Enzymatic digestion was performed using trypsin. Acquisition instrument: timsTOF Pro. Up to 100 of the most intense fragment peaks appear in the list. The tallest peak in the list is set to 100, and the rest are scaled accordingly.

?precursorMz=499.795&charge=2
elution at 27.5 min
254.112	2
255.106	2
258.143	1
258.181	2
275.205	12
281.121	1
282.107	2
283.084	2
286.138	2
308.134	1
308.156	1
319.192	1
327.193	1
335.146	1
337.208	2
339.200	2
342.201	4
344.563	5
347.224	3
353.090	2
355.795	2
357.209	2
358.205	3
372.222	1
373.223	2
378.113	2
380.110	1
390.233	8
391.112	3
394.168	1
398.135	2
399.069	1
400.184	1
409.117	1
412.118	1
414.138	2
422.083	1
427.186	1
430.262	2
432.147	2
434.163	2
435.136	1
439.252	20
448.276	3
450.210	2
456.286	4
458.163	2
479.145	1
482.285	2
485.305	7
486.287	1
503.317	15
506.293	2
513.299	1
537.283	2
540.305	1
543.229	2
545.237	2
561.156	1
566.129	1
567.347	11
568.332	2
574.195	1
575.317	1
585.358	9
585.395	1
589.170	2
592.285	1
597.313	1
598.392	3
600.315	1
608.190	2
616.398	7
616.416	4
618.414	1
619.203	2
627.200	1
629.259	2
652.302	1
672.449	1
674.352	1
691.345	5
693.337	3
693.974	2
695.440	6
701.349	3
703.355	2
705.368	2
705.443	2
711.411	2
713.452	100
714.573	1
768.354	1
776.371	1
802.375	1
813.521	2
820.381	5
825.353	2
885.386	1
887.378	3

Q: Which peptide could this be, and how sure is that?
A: DAVPILDKK - 98%

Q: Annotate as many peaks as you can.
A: y6 (713.452), PILD internal (439.252), y4 (503.317), y2 (275.205), PILDK internal (567.347), y3 (390.233), y4-H2O (485.305), y5 (616.398), y6-H2O (695.440), ILD internal (342.201), y5-H2O (598.392), LDK internal (357.209), y2-NH3 (258.181), b3 (286.138), y4-NH3 (486.287), a3 (258.143), y3-H2O (372.222)

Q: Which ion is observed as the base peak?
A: You are looking at y6 at m/z 713.452, which corresponds to the last 6 residues (PILDKK), charge 1+.

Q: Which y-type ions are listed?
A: y2, y3, y4, y5 and y6.